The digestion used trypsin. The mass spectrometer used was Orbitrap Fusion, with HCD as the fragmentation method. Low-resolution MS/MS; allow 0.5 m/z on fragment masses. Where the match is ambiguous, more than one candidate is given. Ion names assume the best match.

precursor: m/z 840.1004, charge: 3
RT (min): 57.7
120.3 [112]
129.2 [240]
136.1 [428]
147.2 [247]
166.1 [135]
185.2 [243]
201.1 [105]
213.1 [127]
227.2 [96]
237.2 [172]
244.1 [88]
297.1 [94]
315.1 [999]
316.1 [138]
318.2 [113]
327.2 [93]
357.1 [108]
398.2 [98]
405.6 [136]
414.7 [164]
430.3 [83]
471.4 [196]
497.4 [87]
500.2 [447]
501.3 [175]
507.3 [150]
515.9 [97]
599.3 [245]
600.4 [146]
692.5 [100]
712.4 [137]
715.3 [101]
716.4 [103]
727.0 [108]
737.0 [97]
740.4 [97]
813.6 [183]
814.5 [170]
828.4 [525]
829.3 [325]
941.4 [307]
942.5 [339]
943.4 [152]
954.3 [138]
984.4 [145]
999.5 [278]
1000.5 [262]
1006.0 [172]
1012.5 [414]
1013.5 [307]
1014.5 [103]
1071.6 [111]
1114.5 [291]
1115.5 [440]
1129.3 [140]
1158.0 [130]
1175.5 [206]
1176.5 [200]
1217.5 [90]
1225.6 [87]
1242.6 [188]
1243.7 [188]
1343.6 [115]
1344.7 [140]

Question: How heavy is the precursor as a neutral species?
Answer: The expression (m/z − 1.00728) × 3 evaluates to 2517.279 Da.

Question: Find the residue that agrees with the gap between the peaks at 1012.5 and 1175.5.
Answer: Spacing 163.0 -> tyrosine (Y), residue mass 163.1.

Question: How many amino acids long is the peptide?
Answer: Peptide length = 24 residues.

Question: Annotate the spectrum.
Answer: 315.1 y3, 828.4 b8, 500.2 y5, 136.1 imm Y, 1012.5 b10, 942.5 y9, 829.3 b8 iso1, 941.4 b9, 1013.5 b10 iso1, 1114.5 y11, 999.5 y10, 147.2 y1, 599.3 y6, 1175.5 b11, 1242.6 y12, 813.6 y8, 501.3 y5 iso1, 414.7 b8++, 943.4 y9 iso1, 984.4 a10, 712.4 y7, 1343.6 y13, 715.3 b7, 297.1 y3-H2O, 1225.6 y12-NH3

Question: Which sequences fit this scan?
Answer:
- GDRTTPSIIAYTQDGETLVGQPAK (prob. 99%)

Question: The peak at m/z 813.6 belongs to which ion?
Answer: That's y8 at m/z 813.6, in other words the last 8 residues (TLVGQPAK), charge 1+.

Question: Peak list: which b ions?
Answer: b7, b8, b9, b10 and b11.